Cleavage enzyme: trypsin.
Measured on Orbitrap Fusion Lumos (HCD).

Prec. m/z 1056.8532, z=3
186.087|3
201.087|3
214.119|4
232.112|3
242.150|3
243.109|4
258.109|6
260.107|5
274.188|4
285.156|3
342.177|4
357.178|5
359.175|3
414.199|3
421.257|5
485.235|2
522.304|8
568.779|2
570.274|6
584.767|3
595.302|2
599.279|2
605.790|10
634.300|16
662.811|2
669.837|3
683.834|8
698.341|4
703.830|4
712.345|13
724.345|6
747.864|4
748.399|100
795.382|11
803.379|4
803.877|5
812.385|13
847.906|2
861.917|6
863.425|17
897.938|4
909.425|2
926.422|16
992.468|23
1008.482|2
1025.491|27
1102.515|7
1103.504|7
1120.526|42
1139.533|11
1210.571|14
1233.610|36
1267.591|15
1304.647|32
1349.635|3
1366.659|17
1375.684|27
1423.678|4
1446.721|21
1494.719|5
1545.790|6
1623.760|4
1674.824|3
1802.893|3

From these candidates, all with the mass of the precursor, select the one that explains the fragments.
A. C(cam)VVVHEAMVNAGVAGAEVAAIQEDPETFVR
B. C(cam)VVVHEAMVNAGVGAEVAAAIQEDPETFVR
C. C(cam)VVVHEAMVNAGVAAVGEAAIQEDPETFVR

Answer: B

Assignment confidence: confident, 99%
Peak annotations:
int NA: 186.09
int EA: 201.09
int VN: 214.12
a2: 232.11
int IQ: 242.15
int NAG: 243.11
int QE: 258.11
b2: 260.11
y2: 274.19
int VNA: 285.16
int VNAG: 342.18
int VGAE: 357.18
b3: 359.18
y3: 421.26
y4: 522.30
b10^2: 570.27
b5: 595.30
b11^2: 605.79
b12^2: 634.30
b13^2: 683.83
b14-NH3^2: 703.83
b14^2: 712.35
b6: 724.35
b15^2: 747.86
y6: 748.40
b7: 795.38
b16-H2O^2: 803.38
b16-NH3^2: 803.88
b16^2: 812.39
b17^2: 861.92
y7: 863.43
b8: 926.42
y8: 992.47
b9: 1025.49
y9-H2O: 1102.52
y9-NH3: 1103.50
y9: 1120.53
b10: 1139.53
b11: 1210.57
y10: 1233.61
b12: 1267.59
y11: 1304.65
b13-NH3: 1349.64
b13: 1366.66
y12: 1375.68
b14: 1423.68
y13: 1446.72
b15: 1494.72
y14: 1545.79
b16: 1623.76
y15: 1674.82
y17: 1802.89